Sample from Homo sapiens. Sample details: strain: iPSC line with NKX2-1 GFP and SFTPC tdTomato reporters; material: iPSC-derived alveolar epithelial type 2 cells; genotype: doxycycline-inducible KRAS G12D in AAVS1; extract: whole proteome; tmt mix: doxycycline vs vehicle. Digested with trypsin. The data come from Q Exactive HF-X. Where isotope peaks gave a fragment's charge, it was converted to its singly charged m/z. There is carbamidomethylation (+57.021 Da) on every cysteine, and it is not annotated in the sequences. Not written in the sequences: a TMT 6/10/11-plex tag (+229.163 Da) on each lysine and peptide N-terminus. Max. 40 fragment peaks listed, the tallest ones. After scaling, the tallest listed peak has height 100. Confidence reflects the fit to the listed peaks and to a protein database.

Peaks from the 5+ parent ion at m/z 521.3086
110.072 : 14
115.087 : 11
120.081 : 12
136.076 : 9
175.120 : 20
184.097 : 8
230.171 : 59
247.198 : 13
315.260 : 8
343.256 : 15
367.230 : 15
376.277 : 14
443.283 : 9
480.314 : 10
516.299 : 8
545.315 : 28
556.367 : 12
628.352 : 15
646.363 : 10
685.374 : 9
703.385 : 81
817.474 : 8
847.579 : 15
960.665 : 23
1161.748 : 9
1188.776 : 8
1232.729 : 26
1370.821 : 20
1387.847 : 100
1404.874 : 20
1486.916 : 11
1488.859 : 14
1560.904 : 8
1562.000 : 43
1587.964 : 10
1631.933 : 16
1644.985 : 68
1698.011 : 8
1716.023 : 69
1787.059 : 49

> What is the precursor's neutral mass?
Neutral mass = 5 × (m/z − 1.00728) = 2601.507 Da.

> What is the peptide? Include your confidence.
ISDTGLAAGTVPEKQKGSR
Confidence: high, 99%

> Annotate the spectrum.
y8 = 1387.847, b5 = 703.385, y12 = 1716.023, y11 = 1644.985, tag ion = 230.171, y13 = 1787.059, b3 = 545.315, y8-NH3 = 1370.821, y1 = 175.120, b1 = 343.256, b4-H2O = 628.352, y9 = 1486.916, b4 = 646.363, y10 = 1587.964, b5-H2O = 685.374, y6 = 1161.748, y12-H2O = 1698.011, a1 = 315.260

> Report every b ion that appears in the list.
b1, b3, b4 and b5.

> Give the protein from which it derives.
Lysine-specific demethylase 3B (KDM3B, Q7LBC6), residues 436 to 454.

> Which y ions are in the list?
y1, y6, y8, y9, y10, y11, y12 and y13.